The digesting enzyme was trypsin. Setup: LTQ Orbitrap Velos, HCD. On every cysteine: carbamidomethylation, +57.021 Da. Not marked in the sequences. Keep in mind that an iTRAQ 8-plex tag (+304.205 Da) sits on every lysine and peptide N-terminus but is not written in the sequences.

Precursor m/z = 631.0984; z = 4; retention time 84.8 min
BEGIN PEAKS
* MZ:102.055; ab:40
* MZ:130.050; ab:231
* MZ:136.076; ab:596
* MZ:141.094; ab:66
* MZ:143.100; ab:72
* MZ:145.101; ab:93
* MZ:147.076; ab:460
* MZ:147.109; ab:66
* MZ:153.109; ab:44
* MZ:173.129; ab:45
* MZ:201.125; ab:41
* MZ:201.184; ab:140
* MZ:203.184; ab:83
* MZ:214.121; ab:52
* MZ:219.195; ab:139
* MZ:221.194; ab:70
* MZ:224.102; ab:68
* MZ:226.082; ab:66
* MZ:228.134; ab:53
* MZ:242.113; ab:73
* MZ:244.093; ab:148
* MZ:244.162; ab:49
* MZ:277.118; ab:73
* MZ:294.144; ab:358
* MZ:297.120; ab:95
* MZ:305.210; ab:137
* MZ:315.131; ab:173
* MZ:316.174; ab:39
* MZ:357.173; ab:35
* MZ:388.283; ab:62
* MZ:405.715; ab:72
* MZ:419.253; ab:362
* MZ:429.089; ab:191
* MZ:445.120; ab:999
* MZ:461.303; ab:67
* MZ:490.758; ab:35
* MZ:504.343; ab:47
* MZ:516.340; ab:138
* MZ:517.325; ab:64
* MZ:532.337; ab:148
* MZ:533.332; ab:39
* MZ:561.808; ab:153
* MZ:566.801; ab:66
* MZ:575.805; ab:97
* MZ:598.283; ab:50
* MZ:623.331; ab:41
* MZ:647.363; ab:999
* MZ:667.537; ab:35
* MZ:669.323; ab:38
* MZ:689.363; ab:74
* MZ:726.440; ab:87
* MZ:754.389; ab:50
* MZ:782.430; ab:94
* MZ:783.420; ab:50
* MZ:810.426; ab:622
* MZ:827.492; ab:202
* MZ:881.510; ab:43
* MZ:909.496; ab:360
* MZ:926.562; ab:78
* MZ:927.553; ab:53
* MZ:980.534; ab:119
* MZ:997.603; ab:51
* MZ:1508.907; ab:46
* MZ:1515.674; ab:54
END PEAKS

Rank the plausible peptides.
NLDYVATSINEAVTKFQ
How sure: secure, 99%

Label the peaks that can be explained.
b3 647.36
b4 810.43
immonium Y 136.08
y1 147.08
b1 419.25
b5 909.50
y2 294.14
y1-NH3 130.05
y4 827.49
int(NEA) 315.13
int(NE) 244.09
b2 532.34
intact tag 305.21
b6 980.53
int(NEA-H2O) 297.12
a4 782.43
y3 726.44
y5 926.56
y2-NH3 277.12
int(NE-H2O) 226.08
y5 13C 927.55
int(IN) 228.13
y6 997.60
a2 504.34
int(SI-CO) 173.13
a5 881.51
int(SI) 201.13
immonium E 102.06
b2 13C 533.33
int(INE) 357.17

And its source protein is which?
Aspartate aminotransferase, cytoplasmic (Got1, P13221, Rattus norvegicus), residues 397 to 413.

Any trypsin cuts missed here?
missed=1; after K15.

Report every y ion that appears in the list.
y1, y2, y3, y4, y5 and y6.